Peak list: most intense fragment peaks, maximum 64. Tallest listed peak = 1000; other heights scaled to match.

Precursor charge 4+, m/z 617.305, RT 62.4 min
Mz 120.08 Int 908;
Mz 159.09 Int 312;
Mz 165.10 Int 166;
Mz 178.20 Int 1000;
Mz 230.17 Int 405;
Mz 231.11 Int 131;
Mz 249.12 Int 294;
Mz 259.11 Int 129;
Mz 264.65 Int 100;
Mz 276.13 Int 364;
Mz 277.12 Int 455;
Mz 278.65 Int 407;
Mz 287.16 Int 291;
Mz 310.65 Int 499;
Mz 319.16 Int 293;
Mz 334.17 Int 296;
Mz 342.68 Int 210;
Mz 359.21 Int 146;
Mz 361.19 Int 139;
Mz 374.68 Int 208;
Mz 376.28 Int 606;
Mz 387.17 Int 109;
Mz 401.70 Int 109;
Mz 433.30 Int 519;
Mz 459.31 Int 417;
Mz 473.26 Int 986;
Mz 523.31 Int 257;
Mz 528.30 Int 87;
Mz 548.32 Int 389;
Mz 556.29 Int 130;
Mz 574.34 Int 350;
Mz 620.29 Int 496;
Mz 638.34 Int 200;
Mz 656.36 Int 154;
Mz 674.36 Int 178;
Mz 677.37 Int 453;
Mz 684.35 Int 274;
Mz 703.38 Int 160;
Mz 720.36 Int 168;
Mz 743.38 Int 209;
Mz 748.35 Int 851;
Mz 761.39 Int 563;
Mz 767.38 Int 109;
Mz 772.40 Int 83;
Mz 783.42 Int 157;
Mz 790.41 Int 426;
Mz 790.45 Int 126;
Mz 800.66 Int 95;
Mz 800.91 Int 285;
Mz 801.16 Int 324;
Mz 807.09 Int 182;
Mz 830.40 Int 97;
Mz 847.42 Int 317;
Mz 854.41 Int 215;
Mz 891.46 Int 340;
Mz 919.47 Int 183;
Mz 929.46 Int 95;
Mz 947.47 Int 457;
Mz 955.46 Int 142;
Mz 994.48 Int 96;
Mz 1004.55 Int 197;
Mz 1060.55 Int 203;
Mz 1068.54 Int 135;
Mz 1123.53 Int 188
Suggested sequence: [TMT6plex]-ENM[Oxidation]QVFEFQLTSEDM[Oxidation]K[TMT6plex]
ID confidence: 99%
Not ruled out: none
Modified residues: a TMT 6/10/11-plex tag on the N-terminus, oxidation on M3, oxidation on M15 and a TMT 6/10/11-plex tag on K16; Elemental formula: C101[13C]8H170N22[15N]2O36S2; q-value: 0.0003; Observed mass: 2465.191 Da; Order not shown by the fragments: F8-Q9
Peaks accounted for:
  473.26 b2
  120.08 imm F
  748.35 b4
  376.28 y1
  620.29 b3
  790.41 y5-64
  459.31 y2-64
  230.17 whole tag
  574.34 y3-64
  891.46 y6-64
  847.42 b5
  684.35 b4-64
  523.31 y2
  854.41 y5
  638.34 y3
  1004.55 y7-64
  1123.53 b7
  720.36 a4
  703.38 y4-64
  783.42 b5-64
  359.21 b1
  955.46 y6
  1068.54 y7
  556.29 b3-64
  767.38 y4
  830.40 b5-17
  994.48 b6

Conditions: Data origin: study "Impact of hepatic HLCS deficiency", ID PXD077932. The material is from Mus musculus. Conditions of this sample: run type: fraction series; material: liver; genotype: Hlcs floxed; time: 24 h fasted; tmt mix: eGFP-injected control and iCre-injected Hlcs liver knockout; fraction: 15. The protease used was trypsin. Note that the data were acquired on Orbitrap Fusion Lumos with HCD fragmentation.